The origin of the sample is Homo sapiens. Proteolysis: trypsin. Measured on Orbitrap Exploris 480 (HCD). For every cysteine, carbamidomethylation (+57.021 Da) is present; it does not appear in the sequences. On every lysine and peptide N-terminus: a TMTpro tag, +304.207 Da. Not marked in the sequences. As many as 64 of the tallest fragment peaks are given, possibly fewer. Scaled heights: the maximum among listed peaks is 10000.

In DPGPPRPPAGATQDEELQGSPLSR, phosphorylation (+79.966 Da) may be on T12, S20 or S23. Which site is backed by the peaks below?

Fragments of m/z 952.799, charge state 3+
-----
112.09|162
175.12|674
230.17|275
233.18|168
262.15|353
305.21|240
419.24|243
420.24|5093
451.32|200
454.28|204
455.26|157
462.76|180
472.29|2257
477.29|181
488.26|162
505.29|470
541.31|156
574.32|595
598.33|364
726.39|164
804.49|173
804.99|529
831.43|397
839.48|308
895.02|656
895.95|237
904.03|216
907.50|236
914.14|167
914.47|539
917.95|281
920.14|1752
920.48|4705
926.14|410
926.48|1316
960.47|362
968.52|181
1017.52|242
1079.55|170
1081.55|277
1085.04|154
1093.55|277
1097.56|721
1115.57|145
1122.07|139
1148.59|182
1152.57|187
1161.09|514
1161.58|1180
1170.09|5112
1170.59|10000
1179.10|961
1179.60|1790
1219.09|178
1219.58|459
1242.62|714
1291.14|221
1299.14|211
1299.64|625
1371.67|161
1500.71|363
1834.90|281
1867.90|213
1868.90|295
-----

The modification is placed on S20, which gives DPGPPRPPAGATQDEELQGS[Phospho]PLSR. Fits S20, not S23: y2+ at 262.15 and y4+ at 472.29. Evidence: b14++ at 831.43, b15++ at 895.95 and b16++ at 960.47. Fits S20. Does not fit T12.

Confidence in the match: firm
Annotation:
mz,ion
112.09,Imm-R-NH3
175.12,y1+
262.15,y2+
305.21,intact tag
420.24,b1+
454.28,y4-H2O+
455.26,y4-NH3+
462.76,b6++
472.29,y4+
505.29,internal PGPPR
541.31,y5-H3PO4+
574.32,b3+
598.33,y6-H3PO4+
726.39,y7-H3PO4+
831.43,b14++
839.48,y8-H3PO4+
895.95,b15++
907.50,b6-NH3+
917.95,y18-H3PO4++
920.14,p-H3PO4+++
920.48,p-H3PO4+++ iso1
960.47,b16++
968.52,y9-H3PO4+
1097.56,y10-H3PO4+
1170.09,y23-H3PO4++
1170.59,y23-H3PO4++ iso1
1219.09,y23++
1219.58,y23++ iso1
1834.90,y18-H3PO4+